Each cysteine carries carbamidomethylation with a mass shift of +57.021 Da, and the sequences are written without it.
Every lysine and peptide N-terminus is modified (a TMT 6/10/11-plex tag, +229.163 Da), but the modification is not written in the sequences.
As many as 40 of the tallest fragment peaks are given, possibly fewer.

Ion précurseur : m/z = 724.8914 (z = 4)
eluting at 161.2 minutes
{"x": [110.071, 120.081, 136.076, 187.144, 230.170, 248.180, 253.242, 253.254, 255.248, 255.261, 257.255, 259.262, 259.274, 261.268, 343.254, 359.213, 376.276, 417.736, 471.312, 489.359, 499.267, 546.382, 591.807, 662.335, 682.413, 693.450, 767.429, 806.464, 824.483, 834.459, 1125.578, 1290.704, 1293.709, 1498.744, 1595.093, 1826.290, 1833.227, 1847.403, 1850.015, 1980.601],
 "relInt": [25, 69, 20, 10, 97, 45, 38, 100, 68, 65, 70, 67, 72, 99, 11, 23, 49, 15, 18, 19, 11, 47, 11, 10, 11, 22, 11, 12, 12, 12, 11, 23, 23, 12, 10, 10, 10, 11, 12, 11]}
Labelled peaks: y1 376.276, y2 489.359, y3 546.382, y4 693.450, y5 824.483, b1 343.254, b2 471.312, b5 834.459, b5^2+ 417.736, b6^2+ 499.267, b7 1125.578, b8^2+ 591.807, b10-17^2+ 662.335, H immonium 110.071, F immonium 120.081, Y immonium 136.076, intact tag 230.170
ID: LQPHEYQGGTFTISNLGMFGIK [almost certain, 99%]
PTMs: only the fixed ones | Calculated mass: 2895.5359 Da | Share of listed intensity explained: 36% | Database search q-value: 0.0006 | Protein's organism: Mytilus galloprovincialis

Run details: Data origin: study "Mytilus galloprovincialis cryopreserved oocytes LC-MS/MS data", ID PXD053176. The sample was prepared from Mytilus galloprovincialis. Conditions of this sample: material: oocytes; multiplexed conditions: seawater control, DMSO 1.5 M, ethylene glycol 1.5 M, each cryoprotectant with flash freezing or monitored slow freezing; fraction: 8. Peptides were produced with trypsin as the protease. MS/MS acquired on LTQ Orbitrap Elite.